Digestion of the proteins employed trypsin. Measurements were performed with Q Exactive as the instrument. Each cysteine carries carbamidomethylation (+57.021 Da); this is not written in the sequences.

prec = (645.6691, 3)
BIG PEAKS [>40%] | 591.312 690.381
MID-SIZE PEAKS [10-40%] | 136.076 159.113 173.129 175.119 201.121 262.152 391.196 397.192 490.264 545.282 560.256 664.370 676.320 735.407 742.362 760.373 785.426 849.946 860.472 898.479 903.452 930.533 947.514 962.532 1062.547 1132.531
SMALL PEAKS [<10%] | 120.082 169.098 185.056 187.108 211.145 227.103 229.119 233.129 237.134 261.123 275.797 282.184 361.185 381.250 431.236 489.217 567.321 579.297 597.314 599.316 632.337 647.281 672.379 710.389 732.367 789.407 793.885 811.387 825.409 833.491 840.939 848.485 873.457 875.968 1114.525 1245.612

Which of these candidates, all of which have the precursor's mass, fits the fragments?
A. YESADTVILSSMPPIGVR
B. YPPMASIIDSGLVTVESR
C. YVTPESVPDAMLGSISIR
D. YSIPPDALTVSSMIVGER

B (YPPMASIIDSGLVTVESR). The counts of b and y ions that match are 1 for A, 18 for B, 2 for C and 2 for D.

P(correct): 0.99
Marked peaks: 136.08 is immonium Y | 175.12 is y1 | 229.12 is ID internal | 233.13 is a2 | 261.12 is b2 | 262.15 is y2 | 391.20 is y3 | 397.19 is PPMA internal | 489.22 is b4 | 490.26 is y4 | 560.26 is b5 | 591.31 is y5 | 647.28 is b6 | 672.38 is y6-H2O | 690.38 is y6 | 742.36 is b7-H2O | 760.37 is b7 | 789.41 is y15++ | 860.47 is y8 | 873.46 is b8 | 947.51 is y9 | 1062.55 is y10 | 1114.53 is b11-H2O | 1132.53 is b11 | 1245.61 is b12